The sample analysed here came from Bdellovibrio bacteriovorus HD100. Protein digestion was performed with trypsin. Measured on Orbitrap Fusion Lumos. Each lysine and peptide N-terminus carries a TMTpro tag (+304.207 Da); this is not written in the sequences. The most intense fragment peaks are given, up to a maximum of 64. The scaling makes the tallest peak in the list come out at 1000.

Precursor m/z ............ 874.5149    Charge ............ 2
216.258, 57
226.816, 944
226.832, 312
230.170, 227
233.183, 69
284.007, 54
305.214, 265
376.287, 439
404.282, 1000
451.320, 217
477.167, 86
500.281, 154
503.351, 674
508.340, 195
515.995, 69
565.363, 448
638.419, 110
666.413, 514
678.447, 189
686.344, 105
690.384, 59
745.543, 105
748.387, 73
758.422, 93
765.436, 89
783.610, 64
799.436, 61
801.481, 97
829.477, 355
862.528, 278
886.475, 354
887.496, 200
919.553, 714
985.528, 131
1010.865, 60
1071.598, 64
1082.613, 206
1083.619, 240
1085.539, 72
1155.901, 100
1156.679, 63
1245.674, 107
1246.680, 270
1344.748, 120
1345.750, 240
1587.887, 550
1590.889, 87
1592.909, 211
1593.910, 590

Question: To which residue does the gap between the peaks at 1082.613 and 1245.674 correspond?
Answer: A difference of 163.061 is observed; it matches tyrosine (Y), residue mass 163.063.

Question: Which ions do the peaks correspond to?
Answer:
- y1+, 451.32
- y2+, 508.34
- y3+, 565.36
- y4+, 678.45
- y6+, 862.53
- y7+, 919.55
- y8+, 1082.61
- y9+, 1245.67
- y10+, 1344.75
- b1+, 404.28
- b2+, 503.35
- b3+, 666.41
- b4+, 829.48
- a1+, 376.29
- a3+, 638.42
- a4+, 801.48
- whole tag, 305.21
- y8+ iso1, 1083.62

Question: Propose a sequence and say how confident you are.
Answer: VVYYGPSLGGK
Conf.: very high

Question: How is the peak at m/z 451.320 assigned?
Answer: At m/z 451.320: y1+, corresponding to the last residue (K), charge 1+.